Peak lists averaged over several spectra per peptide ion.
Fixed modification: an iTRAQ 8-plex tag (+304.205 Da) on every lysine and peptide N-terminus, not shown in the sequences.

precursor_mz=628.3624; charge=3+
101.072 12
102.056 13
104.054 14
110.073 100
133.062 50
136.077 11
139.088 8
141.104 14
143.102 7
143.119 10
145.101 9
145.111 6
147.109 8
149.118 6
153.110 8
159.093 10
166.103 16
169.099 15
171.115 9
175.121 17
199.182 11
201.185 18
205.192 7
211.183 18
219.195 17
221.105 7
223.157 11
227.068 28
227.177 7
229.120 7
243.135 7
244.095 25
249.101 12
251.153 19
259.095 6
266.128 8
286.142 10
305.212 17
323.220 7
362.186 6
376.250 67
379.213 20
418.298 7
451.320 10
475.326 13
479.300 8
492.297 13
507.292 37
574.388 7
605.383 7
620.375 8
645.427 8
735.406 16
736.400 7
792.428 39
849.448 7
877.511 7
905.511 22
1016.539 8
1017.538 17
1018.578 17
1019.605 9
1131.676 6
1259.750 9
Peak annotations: {"133.06": "y1 +N", "376.25": "b1 +A", "507.29": "b2 +M", "620.38": "b3 +L", "244.10": "y2-H2O", "735.41": "y6-H2O", "849.45": "y7-NH3", "1131.68": "y10-H2O", "479.30": "a2", "379.21": "internal LQH", "492.30": "internal LLQH", "101.07": "Imm-Q", "102.06": "Imm-E", "104.05": "Imm-M", "110.07": "Imm-H", "305.21": "whole tag", "736.40": "y6-H2O iso1"}
Call: AMLNGILLQHLLEN
Confidence in the match: 0.90
Lower-ranked matches: nothing close
Modified residues: only the fixed ones
Formula: C77[13C]7H143N22[15N]O23S
Calculated mass: 1882.0653 Da
Intensity explained: 44%
Backbone bonds with an ion: 4 of 13
Protein: DNA-binding transcriptional dual regulator NagC (nagC, P0AF20)
Species: Escherichia coli

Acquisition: This sample is of Escherichia coli origin. Fragmented using HCD.